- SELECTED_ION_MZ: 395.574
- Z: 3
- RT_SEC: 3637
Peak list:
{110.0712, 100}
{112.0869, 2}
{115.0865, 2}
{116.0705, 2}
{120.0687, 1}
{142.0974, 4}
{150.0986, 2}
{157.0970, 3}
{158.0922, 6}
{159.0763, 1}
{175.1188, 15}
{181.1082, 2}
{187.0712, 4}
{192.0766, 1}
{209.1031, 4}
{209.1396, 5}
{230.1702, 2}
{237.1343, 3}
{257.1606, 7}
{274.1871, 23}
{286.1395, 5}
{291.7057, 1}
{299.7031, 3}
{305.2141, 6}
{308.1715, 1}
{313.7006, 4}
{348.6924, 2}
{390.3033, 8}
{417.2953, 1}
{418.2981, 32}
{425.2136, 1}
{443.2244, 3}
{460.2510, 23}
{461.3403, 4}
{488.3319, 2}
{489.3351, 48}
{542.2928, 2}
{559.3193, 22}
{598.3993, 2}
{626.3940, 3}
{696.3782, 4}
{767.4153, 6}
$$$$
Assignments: 175.12 = y1 | 274.19 = y2 | 460.25 = y4 | 559.32 = y5 | 696.38 = y6 | 348.69 = y6²⁺ | 767.42 = y7 | 418.30 = b1 | 489.34 = b2 | 626.39 = b3 | 313.70 = b3²⁺ | 158.09 = y1-NH3 | 257.16 = y2-NH3 | 443.22 = y4-NH3 | 542.29 = y5-NH3 | 390.30 = a1 | 461.34 = a2 | 598.40 = a3 | 157.10 = internal VG | 159.08 = internal GE-CO | 181.11 = internal AH-CO | 187.07 = internal GE | 209.10 = internal AH | 209.14 = internal HV-CO | 237.13 = internal HV | 286.14 = internal VGE | 308.17 = internal AHV | 110.07 = immonium H | 112.09 = immonium R-NH3 | 305.21 = tag ion
Possible sequences:
1) (tmtpro)-LAHVGEVR | 99%
Mods: a TMTpro tag on the N-terminus
Matched intensity: 94%
Cleavages seen: 6 of 7
Taxon: Homo sapiens
Residues whose order the peaks leave open: G5-E6

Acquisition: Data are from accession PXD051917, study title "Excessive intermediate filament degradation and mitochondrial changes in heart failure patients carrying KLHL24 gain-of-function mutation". Source organism: Homo sapiens. The digest was prepared with trypsin. Note that the data were acquired on Orbitrap Exploris 480 with HCD fragmentation.